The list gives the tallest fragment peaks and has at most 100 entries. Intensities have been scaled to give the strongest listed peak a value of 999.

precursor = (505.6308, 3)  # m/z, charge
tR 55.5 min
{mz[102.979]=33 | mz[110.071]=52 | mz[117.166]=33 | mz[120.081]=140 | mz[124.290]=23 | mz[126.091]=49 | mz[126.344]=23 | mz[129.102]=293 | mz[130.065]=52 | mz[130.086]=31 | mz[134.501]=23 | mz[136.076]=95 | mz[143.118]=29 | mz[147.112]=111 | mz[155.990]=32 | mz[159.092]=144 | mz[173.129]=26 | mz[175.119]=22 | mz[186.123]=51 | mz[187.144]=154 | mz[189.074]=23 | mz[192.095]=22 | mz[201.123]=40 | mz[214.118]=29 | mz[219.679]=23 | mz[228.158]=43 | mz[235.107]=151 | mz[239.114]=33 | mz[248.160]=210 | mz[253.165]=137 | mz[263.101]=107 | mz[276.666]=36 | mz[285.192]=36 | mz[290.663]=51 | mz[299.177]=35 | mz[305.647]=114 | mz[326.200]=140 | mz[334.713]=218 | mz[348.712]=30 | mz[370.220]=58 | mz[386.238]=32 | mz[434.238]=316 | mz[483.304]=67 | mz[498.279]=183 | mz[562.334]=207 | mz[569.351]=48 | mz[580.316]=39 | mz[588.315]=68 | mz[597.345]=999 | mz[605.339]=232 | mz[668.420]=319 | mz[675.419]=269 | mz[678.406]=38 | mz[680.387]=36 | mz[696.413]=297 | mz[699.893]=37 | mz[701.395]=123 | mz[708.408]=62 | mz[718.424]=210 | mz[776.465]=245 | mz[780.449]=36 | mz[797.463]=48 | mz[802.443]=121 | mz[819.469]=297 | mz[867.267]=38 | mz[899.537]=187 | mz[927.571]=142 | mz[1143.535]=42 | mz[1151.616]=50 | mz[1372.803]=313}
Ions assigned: y1 +K at 147.112, y2 +T at 248.160, y3 +W at 434.238, y4 +K(carb) at 605.339, y5 +L at 718.424, y6 +T at 819.469, y11++ at 708.408, b2 +VN at 214.118, b3 +R at 370.220, b4 +L at 483.304, b5 +N at 597.345, b5++ at 299.177, b6 +V at 696.413, b6++ at 348.712, b7 +T at 797.463, y1-H2O at 129.102, y1-NH3 at 130.086, y4-NH3 at 588.315, y5-NH3 at 701.395, y6-NH3 at 802.443, y11-NH3++ at 699.893, b5-NH3 at 580.316, b5-NH3++ at 290.663, b6-H2O at 678.406, a2 at 186.123, a5 at 569.351, a6 at 668.420, internal-VT-CO at 173.129, internal-VT at 201.123, internal-LK(carb) at 285.192, internal-TLK(carb) at 386.238, internal-NRLN at 498.279, imm. W at 159.092
Sequence: VNRLNVTLK(carb)WTK
Confidence: 0.90
Other possibilities: none found
Modifications: carbamylation on K9
Calculated monoisotopic mass: 1513.8729 Da
Mass error: -1.5 ppm
Share of listed intensity explained: 58%
Source protein: Titin (Ttn, A2ASS6)
Protein positions: 14546-14557
Protein's organism: Mus musculus
Order not shown by the fragments: none

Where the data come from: The sample originates from Mus musculus. Experimental condition: genotype: PABPN1 knockdown (shRNA); extract: acetyl-lysine peptide enrichment. For digestion, trypsin was used. The instrument in this experiment was Q Exactive.